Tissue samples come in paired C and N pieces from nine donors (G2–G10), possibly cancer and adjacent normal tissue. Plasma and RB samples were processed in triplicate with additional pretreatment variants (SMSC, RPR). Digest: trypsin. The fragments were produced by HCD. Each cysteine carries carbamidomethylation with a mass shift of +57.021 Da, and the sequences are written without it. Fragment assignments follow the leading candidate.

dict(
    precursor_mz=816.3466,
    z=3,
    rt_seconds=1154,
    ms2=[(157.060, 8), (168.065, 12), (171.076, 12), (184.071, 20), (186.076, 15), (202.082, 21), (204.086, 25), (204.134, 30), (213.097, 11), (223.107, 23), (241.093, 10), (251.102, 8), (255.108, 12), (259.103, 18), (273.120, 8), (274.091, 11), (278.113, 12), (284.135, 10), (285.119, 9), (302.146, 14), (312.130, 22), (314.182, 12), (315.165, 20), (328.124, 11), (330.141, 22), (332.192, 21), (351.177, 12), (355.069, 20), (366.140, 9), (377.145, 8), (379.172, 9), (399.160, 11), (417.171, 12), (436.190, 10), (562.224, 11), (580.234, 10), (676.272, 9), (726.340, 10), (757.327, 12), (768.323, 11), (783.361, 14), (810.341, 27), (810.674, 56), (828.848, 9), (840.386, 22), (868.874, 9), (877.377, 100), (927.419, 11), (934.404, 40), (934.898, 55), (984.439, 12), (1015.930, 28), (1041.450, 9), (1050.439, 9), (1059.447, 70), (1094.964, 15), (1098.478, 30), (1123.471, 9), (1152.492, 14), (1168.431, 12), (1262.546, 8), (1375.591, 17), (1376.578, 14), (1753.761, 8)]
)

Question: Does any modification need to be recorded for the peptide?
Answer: No modifications to list.

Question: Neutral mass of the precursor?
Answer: 2446.018 Da, where the mass equals 3 times (m/z − 1.00728).

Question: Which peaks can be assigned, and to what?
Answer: 877.377 is y20^2+ | 1059.447 is y23^2+ | 810.674 is parent-17^3+ | 934.898 is y21^2+ isotope | 934.404 is y21^2+ | 204.134 is y2 | 1098.478 is y13 | 1015.930 is y22^2+ | 810.341 is parent-18^3+ | 223.107 is int. SY-28 | 312.130 is b5-18 | 330.141 is b5 | 840.386 is y9 | 332.192 is y3 | 202.082 is b3 | 184.071 is b3-18 | 315.165 is y3-17 | 259.103 is b4 | 1375.591 is y16 | 1094.964 is y24^2+ | 302.146 is a5 | 783.361 is y8 | 278.113 is int. YN | 314.182 is y3-18 | 417.171 is b6 | 984.439 is y11 | 399.160 is b6-18 | 927.419 is y10 | 768.323 is y26^3+ | 562.224 is b7-18 | 436.190 is int. PGSHG | 726.340 is y7 | 580.234 is b7 | 241.093 is b4-18 | 379.172 is int. PGSH | 1041.450 is y12 | 1050.439 is y23-18^2+ | 676.272 is b8-18 | 828.848 is y19^2+ | 1123.471 is y25^2+ | 273.120 is int. SGGA | 1753.761 is y20 | 251.102 is int. SY

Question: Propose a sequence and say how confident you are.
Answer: GSGGASYNPGSHGGYGGGSGGGSSYQGK (prob. 99%)